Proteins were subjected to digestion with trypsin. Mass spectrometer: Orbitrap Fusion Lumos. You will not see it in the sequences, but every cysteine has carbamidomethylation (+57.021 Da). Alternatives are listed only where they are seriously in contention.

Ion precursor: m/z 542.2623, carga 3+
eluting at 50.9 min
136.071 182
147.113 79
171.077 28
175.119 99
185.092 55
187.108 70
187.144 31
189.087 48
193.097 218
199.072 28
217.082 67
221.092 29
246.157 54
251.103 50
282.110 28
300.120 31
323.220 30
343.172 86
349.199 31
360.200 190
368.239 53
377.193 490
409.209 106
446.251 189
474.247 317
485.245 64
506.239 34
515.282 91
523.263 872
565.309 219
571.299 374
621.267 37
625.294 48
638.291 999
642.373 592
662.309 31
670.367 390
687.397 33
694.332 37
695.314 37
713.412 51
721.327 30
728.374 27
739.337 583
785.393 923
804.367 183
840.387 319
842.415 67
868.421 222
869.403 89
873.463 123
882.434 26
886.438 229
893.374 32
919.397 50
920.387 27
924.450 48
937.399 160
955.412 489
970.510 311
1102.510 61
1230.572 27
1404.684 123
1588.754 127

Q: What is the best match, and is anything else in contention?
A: {"GYRPPVDTTDYNAR": "99%"}

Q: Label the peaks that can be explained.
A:
mz,ion
175.119,y1
189.087,DT-CO internal
193.097,a2
199.072,DT-H2O internal
217.082,DT internal
221.092,b2
246.157,y2
343.172,y3-NH3
349.199,a3
360.200,y3
377.193,b3
409.209,PPVD internal
446.251,a4
474.247,b4
485.245,b9-H2O²⁺
506.239,y4-NH3
523.263,y4
571.299,b5
621.267,y5-NH3
638.291,y5
642.373,a6
670.367,b6
694.332,y12-NH3²⁺
721.327,y6-H2O
739.337,y6
785.393,b7
840.387,y7
886.438,b8
937.399,y8-H2O
955.412,y8
1102.510,b10
1230.572,y11-H2O
1404.684,y12

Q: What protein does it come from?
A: Secreted protein (g.15617, A0A1B6G8J0, Cuerna arida), residues 32 to 45.

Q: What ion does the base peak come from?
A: The peak at m/z 638.291 is y5: the last 5 residues (DYNAR), charge 1+.

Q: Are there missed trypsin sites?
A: No, none.